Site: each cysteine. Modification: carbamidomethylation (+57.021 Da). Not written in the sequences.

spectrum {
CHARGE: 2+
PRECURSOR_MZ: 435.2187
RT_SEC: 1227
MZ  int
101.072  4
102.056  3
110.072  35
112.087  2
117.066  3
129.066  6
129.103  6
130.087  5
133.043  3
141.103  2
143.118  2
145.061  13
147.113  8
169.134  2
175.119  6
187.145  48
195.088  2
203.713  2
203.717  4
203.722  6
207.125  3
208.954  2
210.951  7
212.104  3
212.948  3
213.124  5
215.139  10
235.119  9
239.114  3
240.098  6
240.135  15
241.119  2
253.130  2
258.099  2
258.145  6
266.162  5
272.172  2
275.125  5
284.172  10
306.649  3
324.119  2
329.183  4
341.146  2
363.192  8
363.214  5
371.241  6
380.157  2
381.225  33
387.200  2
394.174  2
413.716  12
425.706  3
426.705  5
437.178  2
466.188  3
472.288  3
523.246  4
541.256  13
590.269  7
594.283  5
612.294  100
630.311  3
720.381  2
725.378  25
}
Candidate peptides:
1. (carb)-TIACPHK	99%
Elemental formula: C36H60N12O11S
Share of listed intensity explained: 63%
Backbone bonds with an ion: 6 of 6
Protein's organism: Homo sapiens
Precursor neutral mass: 868.423 Da
Order taken from the database: none
Peak annotations:
Imm-H: 110.07
a1: 117.07
y1-H2O: 129.10
y1-NH3: 130.09
Imm-C(cam): 133.04
b1: 145.06
y1: 147.11
internal PH-CO: 207.13
internal PH: 235.12
b2-H2O: 240.14
b2: 258.15
y2-H2O: 266.16
y2: 284.17
y5++: 306.65
b3: 329.18
y6++: 363.19
y3-H2O: 363.21
y3: 381.23
parent-NH3++: 426.71
internal ACPH: 466.19
y4-H2O: 523.25
y4: 541.26
y5: 612.29
y6: 725.38

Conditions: The specimen is from Homo sapiens. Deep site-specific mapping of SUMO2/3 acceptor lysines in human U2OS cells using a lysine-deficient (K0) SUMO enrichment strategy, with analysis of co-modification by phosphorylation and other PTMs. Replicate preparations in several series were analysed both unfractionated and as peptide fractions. The peptides result from digestion with trypsin. Acquired with HCD fragmentation.